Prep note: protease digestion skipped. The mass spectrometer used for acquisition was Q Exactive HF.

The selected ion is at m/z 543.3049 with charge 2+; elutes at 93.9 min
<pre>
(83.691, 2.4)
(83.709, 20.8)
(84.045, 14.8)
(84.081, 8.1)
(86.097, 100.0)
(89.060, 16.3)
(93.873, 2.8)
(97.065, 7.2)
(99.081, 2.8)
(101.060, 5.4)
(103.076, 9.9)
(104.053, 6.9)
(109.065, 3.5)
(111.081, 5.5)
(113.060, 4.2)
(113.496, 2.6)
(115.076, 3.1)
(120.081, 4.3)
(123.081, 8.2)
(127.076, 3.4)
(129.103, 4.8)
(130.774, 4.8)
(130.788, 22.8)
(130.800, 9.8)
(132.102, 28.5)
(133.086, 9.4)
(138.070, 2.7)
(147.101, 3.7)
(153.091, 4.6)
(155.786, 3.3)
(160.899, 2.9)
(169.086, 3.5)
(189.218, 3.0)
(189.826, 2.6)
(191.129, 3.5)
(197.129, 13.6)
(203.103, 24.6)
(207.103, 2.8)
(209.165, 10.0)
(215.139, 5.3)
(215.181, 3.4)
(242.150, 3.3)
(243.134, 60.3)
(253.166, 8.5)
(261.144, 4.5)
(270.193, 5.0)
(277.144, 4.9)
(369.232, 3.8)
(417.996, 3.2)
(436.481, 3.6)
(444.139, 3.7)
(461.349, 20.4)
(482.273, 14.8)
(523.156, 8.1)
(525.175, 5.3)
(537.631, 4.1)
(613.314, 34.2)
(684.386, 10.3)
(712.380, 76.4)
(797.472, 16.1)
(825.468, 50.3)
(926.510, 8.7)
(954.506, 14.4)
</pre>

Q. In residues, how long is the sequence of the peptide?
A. Length: 9 residues.

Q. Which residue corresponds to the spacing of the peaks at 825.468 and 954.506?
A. The separation is 129.038, consistent with glutamate (E) at residue mass 129.043.

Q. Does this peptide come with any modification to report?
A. No, none.

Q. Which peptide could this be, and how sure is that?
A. LRPDMVLEL
Match confidence: secure, 99%

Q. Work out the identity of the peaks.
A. 84.05 is Imm-E-H2O, 86.10 is Imm-L/I, 104.05 is Imm-M, 132.10 is y1, 243.13 is y2-H2O, 253.17 is b2-NH3, 261.14 is y2, 270.19 is b2, 482.27 is b4, 613.31 is b5, 684.39 is a6, 712.38 is b6, 797.47 is a7, 825.47 is b7, 926.51 is a8, 954.51 is b8

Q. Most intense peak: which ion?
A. The peak at m/z 86.097 comes from Imm-L/I, that is, the immonium ion of leucine or isoleucine.